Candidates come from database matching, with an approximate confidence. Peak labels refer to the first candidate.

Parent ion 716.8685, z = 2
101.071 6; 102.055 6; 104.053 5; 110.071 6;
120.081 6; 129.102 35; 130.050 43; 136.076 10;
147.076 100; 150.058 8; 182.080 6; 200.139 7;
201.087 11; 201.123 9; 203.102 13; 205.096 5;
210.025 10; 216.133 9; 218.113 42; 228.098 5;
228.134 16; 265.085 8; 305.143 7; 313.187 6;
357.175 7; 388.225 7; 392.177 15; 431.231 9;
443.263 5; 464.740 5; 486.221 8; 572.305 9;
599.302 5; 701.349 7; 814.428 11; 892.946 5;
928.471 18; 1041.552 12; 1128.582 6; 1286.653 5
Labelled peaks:
101.07  imm. Q
102.06  imm. E
130.05  y1-NH3
147.08  y1
200.14  internal NL-CO
201.09  y2-NH3
201.12  internal IS
216.13  b2
218.11  y2
228.13  internal NL
305.14  y3
357.18  internal NLE
392.18  y4
443.26  b4
464.74  b8++
486.22  internal NLEE
572.31  b5
599.30  b11-H2O++
701.35  b6
814.43  b7
928.47  b8
1041.55  b9
1128.58  b10
1286.65  b12
Match: SKNLEELNISSAQ
Confidence: secure, 99%
Not ruled out: none
PTMs: none
Formula: C59H101N17O24
Calculated mass: 1431.7205 Da
Precursor error: +1.3 ppm
Explained intensity: 72%
Bonds covered: 10 of 12
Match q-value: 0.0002
Protein's organism: Homo sapiens
Precursor neutral mass: 1431.722 Da
Order taken from the database: S1-K2, N3-L4

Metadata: The sample analysed here came from Homo sapiens. Conditions of this sample: material: prefrontal cortex, sarkosyl-insoluble filament extract; clinical group: FTLD-TDP type C; extract: sarkosyl-insoluble, chymotrypsin digest; fraction: 1. The protease here was chymotrypsin. Spectra from Q Exactive Plus, fragmentation method HCD.